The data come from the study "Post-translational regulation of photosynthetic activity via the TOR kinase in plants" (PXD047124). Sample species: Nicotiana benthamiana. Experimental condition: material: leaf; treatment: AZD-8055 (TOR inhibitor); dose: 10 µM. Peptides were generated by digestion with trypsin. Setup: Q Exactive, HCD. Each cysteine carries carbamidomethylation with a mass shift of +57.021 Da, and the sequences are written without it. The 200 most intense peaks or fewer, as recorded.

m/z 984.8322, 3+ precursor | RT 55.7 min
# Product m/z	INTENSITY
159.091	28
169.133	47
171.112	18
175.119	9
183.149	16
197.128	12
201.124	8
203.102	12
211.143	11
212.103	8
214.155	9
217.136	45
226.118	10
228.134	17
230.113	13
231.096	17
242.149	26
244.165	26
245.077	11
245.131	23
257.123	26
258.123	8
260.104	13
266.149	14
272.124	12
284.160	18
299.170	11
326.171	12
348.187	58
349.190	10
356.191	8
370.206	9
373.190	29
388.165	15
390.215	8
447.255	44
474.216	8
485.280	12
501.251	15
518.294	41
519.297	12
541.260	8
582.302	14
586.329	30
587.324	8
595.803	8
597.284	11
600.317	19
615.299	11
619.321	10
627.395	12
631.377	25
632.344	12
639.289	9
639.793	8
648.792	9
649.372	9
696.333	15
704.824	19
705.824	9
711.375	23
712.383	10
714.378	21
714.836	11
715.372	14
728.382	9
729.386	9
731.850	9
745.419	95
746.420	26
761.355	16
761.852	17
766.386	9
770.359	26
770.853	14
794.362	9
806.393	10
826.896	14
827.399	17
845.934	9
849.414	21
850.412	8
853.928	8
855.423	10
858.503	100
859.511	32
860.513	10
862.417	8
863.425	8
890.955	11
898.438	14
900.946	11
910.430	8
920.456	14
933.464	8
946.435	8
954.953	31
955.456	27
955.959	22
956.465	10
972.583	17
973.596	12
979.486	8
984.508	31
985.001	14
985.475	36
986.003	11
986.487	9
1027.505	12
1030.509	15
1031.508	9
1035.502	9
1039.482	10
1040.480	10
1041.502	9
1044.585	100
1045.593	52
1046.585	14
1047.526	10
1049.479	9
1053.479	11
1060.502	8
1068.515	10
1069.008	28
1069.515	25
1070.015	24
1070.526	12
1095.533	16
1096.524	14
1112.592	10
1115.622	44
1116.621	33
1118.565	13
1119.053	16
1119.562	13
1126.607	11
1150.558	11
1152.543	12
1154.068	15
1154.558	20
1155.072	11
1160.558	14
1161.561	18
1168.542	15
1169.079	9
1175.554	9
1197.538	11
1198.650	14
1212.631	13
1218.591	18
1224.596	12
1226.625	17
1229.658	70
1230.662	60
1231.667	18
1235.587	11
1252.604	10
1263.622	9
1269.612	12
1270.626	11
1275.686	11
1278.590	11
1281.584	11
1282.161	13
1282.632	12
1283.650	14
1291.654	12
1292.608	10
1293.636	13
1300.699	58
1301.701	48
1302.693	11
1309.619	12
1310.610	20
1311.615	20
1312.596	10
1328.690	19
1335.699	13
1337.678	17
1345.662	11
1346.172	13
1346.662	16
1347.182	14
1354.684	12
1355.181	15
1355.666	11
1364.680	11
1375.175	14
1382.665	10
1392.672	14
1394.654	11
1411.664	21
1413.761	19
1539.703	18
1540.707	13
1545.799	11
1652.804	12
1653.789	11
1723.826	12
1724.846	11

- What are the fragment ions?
  y4 at 348.19; y5 at 447.26; y6 at 518.29; y7 at 631.38; y8 at 745.42; y9 at 858.50; y10 at 1044.59; y11 at 1115.62; y12 at 1229.66; y13 at 1300.70; y23²⁺ at 1226.63; y25²⁺ at 1354.68; b2 at 245.13; b3 at 373.19; b4 at 501.25; b5 at 600.32; b11 at 1310.61; b12 at 1411.66; b13 at 1539.70; b13²⁺ at 770.36; b14 at 1652.80; b14²⁺ at 826.90; b15 at 1723.83; b15²⁺ at 862.42; b17²⁺ at 954.95; b20²⁺ at 1161.56; y8-NH3 at 728.38; y12-NH3 at 1212.63; y25-H2O²⁺ at 1345.66; b5-H2O at 582.30; b11-H2O at 1292.61; b13-H2O²⁺ at 761.36; b13-NH3²⁺ at 761.85; b16-H2O²⁺ at 910.43; b17-NH3²⁺ at 946.44; b18-NH3²⁺ at 1039.48; b19-H2O²⁺ at 1095.53; b20-H2O²⁺ at 1152.54; a2 at 217.14; internal AV at 171.11; internal TQ-H2O at 212.10; internal QL-CO at 214.16; internal QV at 228.13; internal TQ at 230.11; internal QL at 242.15; internal DE at 245.08; internal QQ at 257.12; internal AW at 258.12; internal MQ at 260.10; internal LAN at 299.17; internal QQV at 356.19; internal LANA at 370.21; internal MQQ at 388.17; imm. W at 159.09; y4+i at 349.19; y6+i at 519.30; y8+i at 746.42; b14²⁺+i at 827.40; y9+i at 859.51; y9+2i at 860.51; b17²⁺+i at 955.46; b17²⁺+2i at 955.96; b17²⁺+3i at 956.47; y10+i at 1045.59; y11+i at 1116.62; y12+i at 1230.66; y12+2i at 1231.67; y13+i at 1301.70; y13+2i at 1302.69; b11+i at 1311.62; y25-H2O²⁺+i at 1346.17; y25-H2O²⁺+2i at 1346.66; y25²⁺+i at 1355.18; b13+i at 1540.71

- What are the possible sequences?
  - IMQQVDEDHTLTQLANAWLNLAVGGSK | 99%

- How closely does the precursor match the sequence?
  Compared with the calculated m/z (984.8343), the error amounts to -2.1 ppm.